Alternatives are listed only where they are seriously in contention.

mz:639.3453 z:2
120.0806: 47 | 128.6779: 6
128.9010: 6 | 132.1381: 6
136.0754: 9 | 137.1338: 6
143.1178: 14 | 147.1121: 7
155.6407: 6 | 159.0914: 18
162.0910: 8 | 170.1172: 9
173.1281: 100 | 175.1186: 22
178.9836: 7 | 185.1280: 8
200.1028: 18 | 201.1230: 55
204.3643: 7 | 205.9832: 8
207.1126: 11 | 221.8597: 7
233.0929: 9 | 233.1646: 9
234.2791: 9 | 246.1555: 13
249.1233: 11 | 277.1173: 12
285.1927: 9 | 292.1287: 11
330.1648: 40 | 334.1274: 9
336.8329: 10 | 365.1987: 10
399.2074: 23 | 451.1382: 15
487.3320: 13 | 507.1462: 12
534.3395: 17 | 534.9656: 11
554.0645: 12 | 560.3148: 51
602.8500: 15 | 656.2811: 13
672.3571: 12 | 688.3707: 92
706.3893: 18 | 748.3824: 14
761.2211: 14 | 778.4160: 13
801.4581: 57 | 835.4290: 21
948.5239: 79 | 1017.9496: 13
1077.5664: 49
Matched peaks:
175.1186: y1
246.1555: y2
560.3148: y5
688.3707: y6
801.4581: y7
948.5239: y8
1077.5664: y9
201.1230: b2
330.1648: b3
173.1281: a2
249.1233: EF-CO internal
277.1173: EF internal
120.0806: immonium F
Sequences that fit:
  SLEFIQTNVAR: 0.99
Mods: none; Precursor error: -1.2 ppm; Intensity explained: 57%; From protein: Uncharacterized protein (THSYN_09860, A0A2K8U6L4); Order not fixed by the main ion series: S1-L2, T7-V9

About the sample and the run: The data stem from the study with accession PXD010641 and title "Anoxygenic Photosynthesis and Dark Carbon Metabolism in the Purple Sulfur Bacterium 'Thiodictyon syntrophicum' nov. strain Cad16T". The sample under study is from Candidatus Thiodictyon syntrophicum str. Cad16. Recorded for this sample: strain: Cad16T; genome: GCA_002813775.1; material: cells from in situ dialysis bag culture; medium: autotrophic Pfennig's medium II; setting: Lake Cadagno chemocline, in situ. Proteins were cut into peptides with trypsin. Peptides were fragmented with HCD and the spectra were recorded on Q Exactive.